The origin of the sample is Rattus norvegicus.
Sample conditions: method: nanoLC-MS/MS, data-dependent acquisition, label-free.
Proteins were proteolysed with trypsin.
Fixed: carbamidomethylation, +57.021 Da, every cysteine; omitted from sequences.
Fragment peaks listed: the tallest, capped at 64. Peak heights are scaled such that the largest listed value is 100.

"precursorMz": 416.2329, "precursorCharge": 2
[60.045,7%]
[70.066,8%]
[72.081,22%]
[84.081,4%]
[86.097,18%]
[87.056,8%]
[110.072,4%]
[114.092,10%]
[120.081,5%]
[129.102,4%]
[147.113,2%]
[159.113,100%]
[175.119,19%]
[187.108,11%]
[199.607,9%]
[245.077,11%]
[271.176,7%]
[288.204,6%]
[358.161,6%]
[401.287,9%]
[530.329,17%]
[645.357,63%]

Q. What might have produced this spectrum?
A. {"SVDEILR": 0.99}

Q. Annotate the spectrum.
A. {"a1": 60.05, "V immonium": 72.08, "L/I immonium": 86.10, "a2": 159.11, "y1": 175.12, "b2": 187.11, "internal-DE": 245.08, "y2-NH3": 271.18, "y2": 288.20, "internal-DEI": 358.16, "y3": 401.29, "y4": 530.33, "y5": 645.36}

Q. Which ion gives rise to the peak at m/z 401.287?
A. Assignment for m/z 401.287: y3, i.e. the last 3 residues (ILR), charge 1+.

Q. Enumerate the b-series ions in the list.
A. b2.

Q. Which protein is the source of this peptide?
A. Peroxiredoxin-1 (Prdx1, Q63716), residues 152 to 158; number of other genes with the same peptide: 2.